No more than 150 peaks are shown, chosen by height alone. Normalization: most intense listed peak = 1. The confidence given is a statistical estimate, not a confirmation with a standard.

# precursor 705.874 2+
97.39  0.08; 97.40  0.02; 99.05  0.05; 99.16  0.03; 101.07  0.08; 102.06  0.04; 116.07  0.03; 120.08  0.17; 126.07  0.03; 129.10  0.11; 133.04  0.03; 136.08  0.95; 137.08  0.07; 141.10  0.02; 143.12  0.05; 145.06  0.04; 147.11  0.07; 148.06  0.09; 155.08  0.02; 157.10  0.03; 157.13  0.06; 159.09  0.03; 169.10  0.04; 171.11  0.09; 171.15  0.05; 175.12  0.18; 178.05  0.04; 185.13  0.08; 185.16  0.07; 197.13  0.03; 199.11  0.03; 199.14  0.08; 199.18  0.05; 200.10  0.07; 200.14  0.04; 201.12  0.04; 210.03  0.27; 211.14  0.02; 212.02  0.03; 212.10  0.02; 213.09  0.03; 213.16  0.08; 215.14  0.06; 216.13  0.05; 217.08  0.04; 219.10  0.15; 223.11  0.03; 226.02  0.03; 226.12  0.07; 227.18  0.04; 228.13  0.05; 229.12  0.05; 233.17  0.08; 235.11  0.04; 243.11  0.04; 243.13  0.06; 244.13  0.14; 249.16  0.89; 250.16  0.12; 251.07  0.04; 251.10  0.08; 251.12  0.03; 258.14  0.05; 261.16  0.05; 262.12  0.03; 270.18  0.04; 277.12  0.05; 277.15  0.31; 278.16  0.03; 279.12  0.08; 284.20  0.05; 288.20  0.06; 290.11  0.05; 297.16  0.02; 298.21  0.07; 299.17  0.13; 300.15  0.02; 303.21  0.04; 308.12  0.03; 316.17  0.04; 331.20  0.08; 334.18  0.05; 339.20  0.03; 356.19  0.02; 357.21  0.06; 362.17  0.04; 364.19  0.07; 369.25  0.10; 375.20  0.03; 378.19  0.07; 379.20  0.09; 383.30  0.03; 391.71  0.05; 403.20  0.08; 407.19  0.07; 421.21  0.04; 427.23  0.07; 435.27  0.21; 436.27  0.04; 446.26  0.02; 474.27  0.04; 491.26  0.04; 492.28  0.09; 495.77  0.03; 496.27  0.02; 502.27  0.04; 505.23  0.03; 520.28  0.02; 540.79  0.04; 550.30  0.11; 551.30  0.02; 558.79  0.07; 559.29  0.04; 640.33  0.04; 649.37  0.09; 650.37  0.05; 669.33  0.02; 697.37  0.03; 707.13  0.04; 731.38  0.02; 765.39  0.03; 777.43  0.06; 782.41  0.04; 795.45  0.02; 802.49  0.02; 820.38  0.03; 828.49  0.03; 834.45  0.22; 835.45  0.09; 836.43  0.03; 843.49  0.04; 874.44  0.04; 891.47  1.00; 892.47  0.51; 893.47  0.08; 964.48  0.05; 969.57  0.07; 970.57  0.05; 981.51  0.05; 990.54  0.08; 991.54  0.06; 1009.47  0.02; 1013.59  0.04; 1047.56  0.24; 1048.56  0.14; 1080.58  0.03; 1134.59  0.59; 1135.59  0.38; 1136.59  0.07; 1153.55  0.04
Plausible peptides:
- LYSGVGGQVDFLR, almost certain
PTMs: none | Formula: C64H99N17O19 | Explained intensity: 65% | Cleavages seen: 11 of 12 | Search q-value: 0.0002 | Observed mass: 1409.733 Da
Matched peaks:
mz,ion
101.07,Q immonium
120.08,F immonium
129.10,internal GV-CO
136.08,Y immonium
137.08,Y immonium iso1
145.06,internal SG
157.10,internal GV
175.12,y1
200.14,internal QV-CO
223.11,internal YS-CO
226.12,internal SGV-H2O
228.13,internal QV
233.17,internal FL-CO
243.11,internal GGQ
244.13,internal SGV
249.16,a2
250.16,a2 iso1
251.10,internal YS
261.16,internal FL
277.15,b2
278.16,b2 iso1
288.20,y2
290.11,internal YSG-H2O
308.12,internal YSG
362.17,internal VDF
364.19,b3
403.20,b4-H2O
407.19,internal YSGV
421.21,b4
435.27,y3
436.27,y3 iso1
492.28,a5
495.77,y9^2+
496.27,y9^2+ iso1
502.27,b5-H2O
520.28,b5
550.30,y4
551.30,y4 iso1
558.79,y11-H2O^2+
559.29,y11-H2O^2+ iso1
640.33,y12-H2O^2+
649.37,y5
650.37,y5 iso1
777.43,y6
834.45,y7
835.45,y7 iso1
874.44,y8-NH3
891.47,y8
892.47,y8 iso1
893.47,y8 iso2
990.54,y9
991.54,y9 iso1
1047.56,y10
1048.56,y10 iso1
1134.59,y11
1135.59,y11 iso1
1136.59,y11 iso2

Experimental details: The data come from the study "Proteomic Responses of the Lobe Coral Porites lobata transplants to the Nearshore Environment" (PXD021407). Source organism: Porites lobata. Enzyme: trypsin. Instrument: Q Exactive, HCD.